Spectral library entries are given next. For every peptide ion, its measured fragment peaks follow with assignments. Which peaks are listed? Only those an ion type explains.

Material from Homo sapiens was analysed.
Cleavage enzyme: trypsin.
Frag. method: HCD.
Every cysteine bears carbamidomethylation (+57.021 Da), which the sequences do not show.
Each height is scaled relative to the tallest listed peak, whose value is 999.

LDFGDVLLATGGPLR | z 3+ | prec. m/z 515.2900
120.08 <697>(immonium F)  155.08 <96>(internal-GP)  157.13 <161>(internal-LA-CO)  158.09 <97>(y1-NH3)  175.12 <427>(y1)
185.13 <81>(internal-LA)  185.16 <93>(internal-VL-CO)  193.13 <74>(y3^2+)  199.18 <110>(internal-LL-CO)  201.12 <315>(a2)
205.10 <90>(internal-FG)  212.10 <121>(internal-GGP)  213.16 <120>(internal-VL)  227.17 <78>(internal-LL)  229.12 <263>(b2)
235.11 <224>(internal-DF-CO)  263.10 <137>(internal-DF)  272.12 <201>(internal-GDV)  320.12 <523>(internal-DFG)  328.19 <89>(internal-DVL)
368.23 <209>(y3-NH3)  385.21 <88>(internal-GDVL)  385.25 <124>(y3)  419.19 <90>(internal-FGDV)  425.25 <127>(y4-NH3)
435.15 <179>(internal-DFGD)  442.28 <341>(y4)  482.27 <80>(y5-NH3)  499.30 <999>(y5)  530.22 <100>(b5-H2O)
548.23 <128>(b5)  600.34 <767>(y6)  619.30 <76>(a6)  647.30 <232>(b6)  653.37 <327>(y7-H2O)
671.38 <766>(y7)  760.38 <131>(b7)  766.45 <287>(y8-H2O)  784.46 <286>(y8)  879.54 <152>(y9-H2O)
897.55 <72>(y9)
Est. probability: 0.99